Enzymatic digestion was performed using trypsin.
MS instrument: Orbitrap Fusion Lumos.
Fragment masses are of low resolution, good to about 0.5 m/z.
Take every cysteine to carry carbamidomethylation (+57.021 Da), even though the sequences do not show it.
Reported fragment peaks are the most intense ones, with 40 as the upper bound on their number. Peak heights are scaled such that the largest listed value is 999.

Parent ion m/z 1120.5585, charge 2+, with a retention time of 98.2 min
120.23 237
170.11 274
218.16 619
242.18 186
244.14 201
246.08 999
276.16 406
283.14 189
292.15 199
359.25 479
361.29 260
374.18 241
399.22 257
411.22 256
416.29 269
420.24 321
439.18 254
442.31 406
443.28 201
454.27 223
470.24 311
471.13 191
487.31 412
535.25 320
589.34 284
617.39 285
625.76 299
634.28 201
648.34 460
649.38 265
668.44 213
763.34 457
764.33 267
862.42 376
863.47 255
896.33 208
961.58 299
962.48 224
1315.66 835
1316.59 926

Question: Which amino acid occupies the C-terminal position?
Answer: K = lysine.

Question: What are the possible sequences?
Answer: NMIGAFYQPASVVVDLDCLK (99%)

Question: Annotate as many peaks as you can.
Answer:
120.23 imm(F)
218.16 a2
242.18 y2-H2O
246.08 b2
359.25 b3
399.22 b4-NH3
416.29 b4
420.24 y3
470.24 b5-NH3
487.31 b5
535.25 y4
617.39 b6-NH3
634.28 b6
648.34 y5
763.34 y6
764.33 y6 isotope
862.42 y7
863.47 y7 isotope
961.58 y8
962.48 y8 isotope
1315.66 y12

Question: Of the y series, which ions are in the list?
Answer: y3, y4, y5, y6, y7, y8 and y12.

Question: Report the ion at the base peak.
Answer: Assignment for m/z 246.08: b2, i.e. the first 2 residues (NM), charge 1+.

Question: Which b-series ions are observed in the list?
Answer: b2, b3, b4, b5 and b6.